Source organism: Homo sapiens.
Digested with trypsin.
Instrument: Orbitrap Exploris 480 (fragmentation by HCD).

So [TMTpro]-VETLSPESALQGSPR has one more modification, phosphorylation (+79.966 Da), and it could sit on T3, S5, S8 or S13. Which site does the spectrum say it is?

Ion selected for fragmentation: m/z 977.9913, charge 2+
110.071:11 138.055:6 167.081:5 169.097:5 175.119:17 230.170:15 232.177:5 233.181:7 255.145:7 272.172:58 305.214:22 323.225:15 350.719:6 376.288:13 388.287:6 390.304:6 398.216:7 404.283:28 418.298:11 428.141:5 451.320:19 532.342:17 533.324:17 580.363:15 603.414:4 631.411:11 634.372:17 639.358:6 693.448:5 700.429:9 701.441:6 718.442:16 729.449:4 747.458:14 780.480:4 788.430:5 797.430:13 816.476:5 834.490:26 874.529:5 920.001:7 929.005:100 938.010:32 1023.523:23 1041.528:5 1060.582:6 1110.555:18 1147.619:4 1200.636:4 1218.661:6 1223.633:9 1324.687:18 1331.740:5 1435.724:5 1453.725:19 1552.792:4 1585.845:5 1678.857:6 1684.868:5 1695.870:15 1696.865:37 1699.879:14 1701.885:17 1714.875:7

b8 at 1147.619, b9 at 1218.661 and b10 at 1331.740 will fit S13 but will not fit S8. Judged by b5 at 834.490, b7 at 1060.582 and b9 at 1218.661, the fit is to S13 and not to S5. The site that agrees with b3 at 634.372, b4 at 747.458 and b5 at 834.490 is S13 and not T3. It sits on S13: [TMTpro]-VETLSPESALQGS[Phospho]PR.

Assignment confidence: firm, 99%
Fragment matches: precursor-H3PO4++ = 929.01, y2 = 272.17, b1 = 404.28, b5 = 834.49, y10-H3PO4 = 1023.52, cleaved tag = 305.21, y14-H3PO4 = 1453.73, y13-H3PO4 = 1324.69, y11-H3PO4 = 1110.56, y1 = 175.12, b3 = 634.37, b2 = 533.32, b4 = 747.46, y8-H3PO4 = 797.43, a1 = 376.29, y12-H3PO4 = 1223.63, y4-H3PO4 = 398.22, y2-NH3 = 255.15, b7 = 1060.58, b9 = 1218.66, y6-H3PO4 = 639.36, b5-H2O = 816.48, b10 = 1331.74, b13-H3PO4 = 1585.85, b8 = 1147.62, b4-H2O = 729.45, b9-H2O = 1200.64